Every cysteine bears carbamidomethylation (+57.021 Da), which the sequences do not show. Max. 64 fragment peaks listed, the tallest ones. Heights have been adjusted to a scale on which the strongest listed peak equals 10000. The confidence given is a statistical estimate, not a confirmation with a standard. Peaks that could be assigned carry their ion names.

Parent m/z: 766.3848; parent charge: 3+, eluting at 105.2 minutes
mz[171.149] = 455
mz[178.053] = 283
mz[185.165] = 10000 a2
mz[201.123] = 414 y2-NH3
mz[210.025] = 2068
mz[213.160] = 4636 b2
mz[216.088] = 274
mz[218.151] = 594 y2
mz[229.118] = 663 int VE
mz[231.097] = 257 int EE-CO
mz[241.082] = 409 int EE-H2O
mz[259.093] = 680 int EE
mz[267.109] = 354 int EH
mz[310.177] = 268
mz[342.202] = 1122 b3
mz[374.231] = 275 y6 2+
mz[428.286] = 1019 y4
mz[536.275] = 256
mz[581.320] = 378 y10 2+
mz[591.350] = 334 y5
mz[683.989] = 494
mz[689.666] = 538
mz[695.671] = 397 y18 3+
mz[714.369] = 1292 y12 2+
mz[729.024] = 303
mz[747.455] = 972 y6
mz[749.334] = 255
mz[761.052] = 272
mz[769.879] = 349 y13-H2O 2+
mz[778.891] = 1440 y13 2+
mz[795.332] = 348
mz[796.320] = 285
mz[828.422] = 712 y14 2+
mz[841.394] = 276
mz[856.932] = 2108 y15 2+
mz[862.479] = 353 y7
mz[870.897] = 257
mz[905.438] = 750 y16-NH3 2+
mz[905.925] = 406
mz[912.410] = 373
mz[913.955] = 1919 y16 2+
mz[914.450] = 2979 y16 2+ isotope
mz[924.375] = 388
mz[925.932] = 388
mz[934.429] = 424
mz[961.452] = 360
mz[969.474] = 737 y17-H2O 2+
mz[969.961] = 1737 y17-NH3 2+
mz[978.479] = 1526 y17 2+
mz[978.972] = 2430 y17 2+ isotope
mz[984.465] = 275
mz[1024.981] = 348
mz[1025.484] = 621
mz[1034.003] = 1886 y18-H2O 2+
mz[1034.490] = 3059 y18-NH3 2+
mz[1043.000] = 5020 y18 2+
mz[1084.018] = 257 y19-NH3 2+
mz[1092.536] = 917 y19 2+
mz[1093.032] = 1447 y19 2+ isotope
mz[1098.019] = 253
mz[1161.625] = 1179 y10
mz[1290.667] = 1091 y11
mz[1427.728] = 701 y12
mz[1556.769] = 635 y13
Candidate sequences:
1) LVEENGVEHEGELDRYPLAK 0.99
Modifications: none
Formula: C100H157N27O35
Calculated mass: 2296.1335 Da
Error: -0.4 ppm
Explained intensity: 84%
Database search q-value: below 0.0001
Protein: DNA-directed RNA polymerase subunit beta (rpoB, Q932F8)
Position in protein: 694-713
Protein's organism: Staphylococcus aureus
Observed mass: 2296.133 Da
Residues whose order the peaks leave open: G11-L13, P17-L18, A19-K20

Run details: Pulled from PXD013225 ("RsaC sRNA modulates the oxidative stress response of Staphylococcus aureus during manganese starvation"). Source organism: Staphylococcus aureus. The study examines how the atypical small RNA RsaC of Staphylococcus aureus controls the oxidative stress response, manganese import and nutritional immunity. Label-free proteomics compared cytoplasmic proteins of tested strains grown for 6 h in BHI or in manganese-depleted (chelex-treated) BHI with or without added MnCl2. Conditions of this sample: material: cytoplasmic proteins; method: label-free nanoLC-MS/MS. Proteins were subjected to digestion with trypsin.